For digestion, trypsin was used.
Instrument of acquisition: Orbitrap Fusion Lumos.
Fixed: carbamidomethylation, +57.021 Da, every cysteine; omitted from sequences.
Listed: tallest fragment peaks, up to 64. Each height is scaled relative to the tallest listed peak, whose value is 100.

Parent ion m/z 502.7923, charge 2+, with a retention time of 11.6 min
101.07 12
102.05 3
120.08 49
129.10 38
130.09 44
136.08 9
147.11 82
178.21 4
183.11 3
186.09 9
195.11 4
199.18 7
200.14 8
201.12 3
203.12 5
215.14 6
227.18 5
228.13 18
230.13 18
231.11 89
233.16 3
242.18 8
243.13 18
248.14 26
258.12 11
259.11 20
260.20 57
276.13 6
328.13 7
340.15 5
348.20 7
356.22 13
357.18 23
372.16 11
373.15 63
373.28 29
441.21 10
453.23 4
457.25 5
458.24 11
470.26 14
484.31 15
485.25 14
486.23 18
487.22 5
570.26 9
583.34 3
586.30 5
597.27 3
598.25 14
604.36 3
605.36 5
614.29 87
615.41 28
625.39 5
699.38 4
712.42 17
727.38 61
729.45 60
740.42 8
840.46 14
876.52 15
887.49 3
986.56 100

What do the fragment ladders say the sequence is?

Precursor neutral mass is 1003.570 Da (m/z 502.7923, charge state 2+).

y ions read from the C-terminal end; the starting point is water plus a proton (19.018):
y1 147.11: +128.09 = K
y2 260.20: +113.09 = L/I
y3 373.28: +113.08 = L/I
y5 615.41: +242.13 = a gap (could be E + L/I, or K + N, in either order)
y6 729.45: +114.04 = N
y7 876.52: +147.07 = F
Subtract the last y ion from the whole peptide (MH+): 128.06 = Q

The steps fix QFN[gap 242.13]LLK, where a mass stands for residues that they leave open. L stands for leucine or isoleucine, which have the same mass.

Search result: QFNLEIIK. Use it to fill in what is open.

LE weighs 242.127, for the gap of 242.13.
Peptide mass: 1003.570 Da (calculated).

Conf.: confident
Fragment ions: 101.07 a1, 102.05 imm. E, 120.08 imm. F, 129.10 y1-18, 130.09 y1-17, 147.11 y1, 199.18 internal II-28, 200.14 internal NL-28, 215.14 internal LE-28, 227.18 internal II, 228.13 internal NL, 242.18 y2-18, 243.13 internal LE, 248.14 a2, 258.12 b2-18, 259.11 b2-17, 260.20 y2, 276.13 b2, 356.22 internal LEI, 357.18 internal NLE, 372.16 b3-18, 373.15 b3-17, 373.28 y3, 470.26 internal NLEI, 484.31 y4-18, 485.25 b4-18, 486.23 b4-17, 614.29 b5-18, 615.41 y5, 712.42 y6-17, 727.38 b6-18, 729.45 y6, 840.46 b7-18, 876.52 y7